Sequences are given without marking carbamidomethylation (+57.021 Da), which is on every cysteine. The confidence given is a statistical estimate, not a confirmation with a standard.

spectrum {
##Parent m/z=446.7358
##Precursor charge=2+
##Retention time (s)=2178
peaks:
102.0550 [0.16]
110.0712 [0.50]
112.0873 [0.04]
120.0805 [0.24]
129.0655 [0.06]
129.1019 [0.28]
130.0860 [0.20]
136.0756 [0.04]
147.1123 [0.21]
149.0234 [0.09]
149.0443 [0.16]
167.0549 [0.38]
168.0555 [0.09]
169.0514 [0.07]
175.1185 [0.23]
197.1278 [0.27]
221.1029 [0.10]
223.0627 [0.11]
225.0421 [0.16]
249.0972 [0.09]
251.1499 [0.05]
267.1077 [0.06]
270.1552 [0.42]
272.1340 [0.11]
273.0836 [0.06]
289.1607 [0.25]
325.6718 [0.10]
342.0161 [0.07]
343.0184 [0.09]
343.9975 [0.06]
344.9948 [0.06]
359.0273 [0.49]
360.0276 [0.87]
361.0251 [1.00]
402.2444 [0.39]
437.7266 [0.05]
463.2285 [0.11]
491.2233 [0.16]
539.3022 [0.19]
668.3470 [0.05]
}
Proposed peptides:
1. [Gln->pyro-Glu]-QIEHLNR: 99%
Theoretical neutral mass: 891.4563 Da; Precursor mass error: +0.9 ppm; Backbone bonds with an ion: 5 of 6; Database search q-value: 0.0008; From protein: UTP--glucose-1-phosphate uridylyltransferase (DASC09_060970, A0AAV5QXC7); Residues: 145-151
Annotation: immonium E (102.0550), immonium H (110.0712), immonium R-NH3 (112.0873), y1 (175.1185), a2 (197.1278), y4++ (270.1552), y2-NH3 (272.1340), y2 (289.1607), y5-H2O++ (325.6718), y3 (402.2444), parent-H2O++ (437.7266), a4 (463.2285), b4 (491.2233), y4 (539.3022), y5 (668.3470)

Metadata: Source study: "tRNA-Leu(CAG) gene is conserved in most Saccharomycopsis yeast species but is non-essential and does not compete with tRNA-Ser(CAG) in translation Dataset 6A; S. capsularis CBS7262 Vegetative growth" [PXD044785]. Sample source (organism): Saccharomycopsis capsularis. The sample: strain: CBS7262; material: cells; time: vegetative growth, 3 days; medium: YPD agar. The proteins had been digested by trypsin. Fragmentation: HCD; instrument: Q Exactive.